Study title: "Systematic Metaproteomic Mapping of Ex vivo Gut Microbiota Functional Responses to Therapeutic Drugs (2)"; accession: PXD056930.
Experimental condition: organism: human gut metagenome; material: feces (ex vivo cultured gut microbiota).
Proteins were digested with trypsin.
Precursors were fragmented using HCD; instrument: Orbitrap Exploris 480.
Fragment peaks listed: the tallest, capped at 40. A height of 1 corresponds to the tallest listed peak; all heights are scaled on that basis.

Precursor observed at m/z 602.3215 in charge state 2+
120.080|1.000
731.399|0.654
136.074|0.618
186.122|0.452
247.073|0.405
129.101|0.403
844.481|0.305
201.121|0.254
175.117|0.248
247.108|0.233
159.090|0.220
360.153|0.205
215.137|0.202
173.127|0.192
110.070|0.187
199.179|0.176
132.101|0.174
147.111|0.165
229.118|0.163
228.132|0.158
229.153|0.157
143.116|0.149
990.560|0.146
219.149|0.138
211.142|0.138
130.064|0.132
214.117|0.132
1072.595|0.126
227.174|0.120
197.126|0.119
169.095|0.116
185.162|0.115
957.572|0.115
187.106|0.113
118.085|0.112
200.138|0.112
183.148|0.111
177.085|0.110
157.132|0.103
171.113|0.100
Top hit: MDLISQIVER (prob. 0.99)
Modified residues: none; Formula: C51H90N14O17S; Share of listed intensity explained: 23%; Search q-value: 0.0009; Measured neutral mass: 1202.628 Da
Peaks accounted for:
120.080|1.000 [n/a]
731.399|0.654 [y6]
136.074|0.618 [n/a]
186.122|0.452 [n/a]
247.073|0.405 [b2]
129.101|0.403 [n/a]
844.481|0.305 [y7]
201.121|0.254 [n/a]
175.117|0.248 [y1]
247.108|0.233 [n/a]
159.090|0.220 [n/a]
360.153|0.205 [b3]
215.137|0.202 [n/a]
173.127|0.192 [n/a]
110.070|0.187 [n/a]
199.179|0.176 [n/a]
132.101|0.174 [n/a]
147.111|0.165 [n/a]
229.118|0.163 [n/a]
228.132|0.158 [n/a]
229.153|0.157 [n/a]
143.116|0.149 [n/a]
990.560|0.146 [n/a]
219.149|0.138 [n/a]
211.142|0.138 [n/a]
130.064|0.132 [n/a]
214.117|0.132 [n/a]
1072.595|0.126 [y9]
227.174|0.120 [n/a]
197.126|0.119 [n/a]
169.095|0.116 [n/a]
185.162|0.115 [n/a]
957.572|0.115 [y8]
187.106|0.113 [n/a]
118.085|0.112 [n/a]
200.138|0.112 [n/a]
183.148|0.111 [n/a]
177.085|0.110 [n/a]
157.132|0.103 [n/a]
171.113|0.100 [n/a]